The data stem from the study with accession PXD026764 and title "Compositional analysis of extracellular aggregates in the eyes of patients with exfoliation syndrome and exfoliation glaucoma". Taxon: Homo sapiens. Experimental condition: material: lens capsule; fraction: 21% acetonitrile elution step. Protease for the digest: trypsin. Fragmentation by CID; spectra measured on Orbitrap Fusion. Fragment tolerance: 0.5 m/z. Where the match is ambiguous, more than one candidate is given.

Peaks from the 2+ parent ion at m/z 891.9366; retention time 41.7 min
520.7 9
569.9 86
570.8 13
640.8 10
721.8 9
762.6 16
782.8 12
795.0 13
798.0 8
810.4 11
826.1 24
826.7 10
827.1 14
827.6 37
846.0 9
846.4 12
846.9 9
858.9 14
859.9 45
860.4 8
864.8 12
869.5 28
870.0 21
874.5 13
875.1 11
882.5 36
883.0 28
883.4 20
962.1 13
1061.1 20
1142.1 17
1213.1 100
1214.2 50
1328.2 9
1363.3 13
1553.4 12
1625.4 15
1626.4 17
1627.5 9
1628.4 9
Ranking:
1) (tmt)-PQDAGTYVC(cam)TATNR | outside chance, 35%
2) anything else | favoured, 65%
Precursor neutral mass: 1781.859 Da
Assignments: 569.9 -> b3; 570.8 -> b3 isotope; 721.8 -> y6; 882.5 -> precursor-H2O 2+; 962.1 -> b7; 1061.1 -> b8; 1142.1 -> y10; 1213.1 -> y11; 1214.2 -> y11 isotope; 1328.2 -> y12